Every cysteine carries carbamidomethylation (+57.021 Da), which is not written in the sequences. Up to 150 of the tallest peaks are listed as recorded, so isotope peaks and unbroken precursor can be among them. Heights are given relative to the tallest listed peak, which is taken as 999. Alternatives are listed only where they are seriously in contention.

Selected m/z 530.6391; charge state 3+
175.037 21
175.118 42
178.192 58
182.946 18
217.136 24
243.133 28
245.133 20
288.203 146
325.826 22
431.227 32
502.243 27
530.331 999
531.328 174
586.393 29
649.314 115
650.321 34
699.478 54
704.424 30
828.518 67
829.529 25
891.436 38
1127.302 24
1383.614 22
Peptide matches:
* M[Oxidation]RPTFLEIVNLLK: fairly confident, 90%
Modified residues: oxidation on M1
Elemental formula: C73H124N18O19S
Error: -3.5 ppm
Share of listed intensity explained: 19%
Cleavages seen: 5 of 12
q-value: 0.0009
Protein: Insulin receptor (INSR, P06213)
Taxon: Homo sapiens
Observed mass: 1588.895 Da
Order taken from the database: M1-T4, V9-K13
Matched peaks: 649.314: b5, 828.518: y7, 699.478: y6, 891.436: b7, 650.321: b5 iso1, 586.393: y5, 243.133: internal LE, 502.243: b4

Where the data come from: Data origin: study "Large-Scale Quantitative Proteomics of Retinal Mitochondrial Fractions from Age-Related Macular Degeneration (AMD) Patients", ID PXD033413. Organism(s): Homo sapiens. Sample conditions: material: retinal pigment epithelium, organelle-enriched fraction; clinical group: no AMD (Minnesota Grading System stage 1). The digesting enzyme was trypsin. MS used: Orbitrap Fusion Lumos.